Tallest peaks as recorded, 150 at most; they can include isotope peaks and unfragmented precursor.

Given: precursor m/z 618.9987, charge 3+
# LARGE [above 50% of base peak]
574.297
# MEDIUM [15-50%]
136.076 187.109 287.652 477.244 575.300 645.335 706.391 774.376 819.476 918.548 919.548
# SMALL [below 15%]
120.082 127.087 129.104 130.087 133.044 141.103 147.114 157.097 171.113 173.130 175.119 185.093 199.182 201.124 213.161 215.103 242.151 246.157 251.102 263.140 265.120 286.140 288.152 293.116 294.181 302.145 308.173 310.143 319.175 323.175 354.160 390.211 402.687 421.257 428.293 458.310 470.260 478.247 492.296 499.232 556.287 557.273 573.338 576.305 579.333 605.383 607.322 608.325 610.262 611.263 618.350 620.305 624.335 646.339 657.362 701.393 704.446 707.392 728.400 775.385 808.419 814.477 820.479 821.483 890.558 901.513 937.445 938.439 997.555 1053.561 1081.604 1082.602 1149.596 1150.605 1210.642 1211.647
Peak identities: imm(Y) (136.08) | int PS-CO (157.10) | int VA (171.11) | y1+ (175.12) | int PS (185.09) | a2+ (187.11) | int VL (213.16) | b2+ (215.10) | int VY (263.14) | int YE-CO (265.12) | b3+ (286.14) | y6++ (287.65) | y6++ iso1 (288.15) | int YE (293.12) | y3-NH3+ (302.15) | int AHV (308.17) | y3+ (319.18) | y7++ (323.18) | y4+ (390.21) | int LAHV (421.26) | b5+ (470.26) | y5+ (477.24) | y5+ iso1 (478.25) | y6-H2O+ (556.29) | y6-NH3+ (557.27) | y6+ (574.30) | y6+ iso1 (575.30) | y6+ iso2 (576.31) | b6+ (607.32) | b6+ iso1 (608.33) | y7+ (645.34) | y7+ iso1 (646.34) | b7+ (706.39) | b7+ iso1 (707.39) | y8+ (774.38) | y8+ iso1 (775.39) | b8+ (819.48) | b8+ iso1 (820.48) | b8+ iso2 (821.48) | b9+ (918.55) | b9+ iso1 (919.55) | y9+ (937.45) | b10+ (1081.60) | b10+ iso1 (1082.60) | y11+ (1149.60) | y11+ iso1 (1150.61) | b11+ (1210.64) | b11+ iso1 (1211.65)
Proposed peptide: DVALAHVLVYEAPSASGR, 0.99
Molecular formula: C82H131N23O26 | Mass error: +5.8 ppm | Matched intensity: 81% | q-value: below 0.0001 | Precursor neutral mass: 1853.974 Da | Order taken from the database: D1-V2, L4-A5, S16-G17

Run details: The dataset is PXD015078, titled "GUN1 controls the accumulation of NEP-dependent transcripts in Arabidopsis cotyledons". Source organism: Arabidopsis thaliana. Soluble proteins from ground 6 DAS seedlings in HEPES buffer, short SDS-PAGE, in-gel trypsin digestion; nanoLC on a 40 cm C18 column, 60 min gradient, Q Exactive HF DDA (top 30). Proteins were digested with trypsin.